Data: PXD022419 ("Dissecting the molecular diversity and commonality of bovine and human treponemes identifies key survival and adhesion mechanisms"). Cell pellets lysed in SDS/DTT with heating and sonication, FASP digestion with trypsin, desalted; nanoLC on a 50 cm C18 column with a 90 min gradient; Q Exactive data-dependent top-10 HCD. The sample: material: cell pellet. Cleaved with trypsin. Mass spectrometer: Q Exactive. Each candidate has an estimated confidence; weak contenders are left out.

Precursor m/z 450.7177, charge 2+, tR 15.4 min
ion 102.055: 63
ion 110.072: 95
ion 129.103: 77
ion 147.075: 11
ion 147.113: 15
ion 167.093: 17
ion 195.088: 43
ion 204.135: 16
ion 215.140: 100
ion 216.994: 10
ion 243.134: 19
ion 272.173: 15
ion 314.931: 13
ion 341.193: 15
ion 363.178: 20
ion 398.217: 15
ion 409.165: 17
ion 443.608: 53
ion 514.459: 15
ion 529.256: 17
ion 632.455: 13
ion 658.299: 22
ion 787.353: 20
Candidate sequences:
1. LEEMGHGK: very strong, 99%
Elemental formula: C37H61N11O13S
Calculated monoisotopic mass: 899.4171 Da
Backbone bonds with an ion: 7 of 7
Protein: Glutathione hydrolase proenzyme (ggt, A0A0B7GPJ9)
Position in protein: 551-558
Fragment annotation: 147.113 y1 +K; 204.135 y2 +G; 341.193 y3 +H; 398.217 y4 +G; 529.256 y5 +M; 658.299 y6 +E; 787.353 y7 +E; 243.134 b2 +LE; 129.103 y1-H2O; 215.140 a2; 167.093 int(GH-CO); 195.088 int(GH); 102.055 immonium E; 110.072 immonium H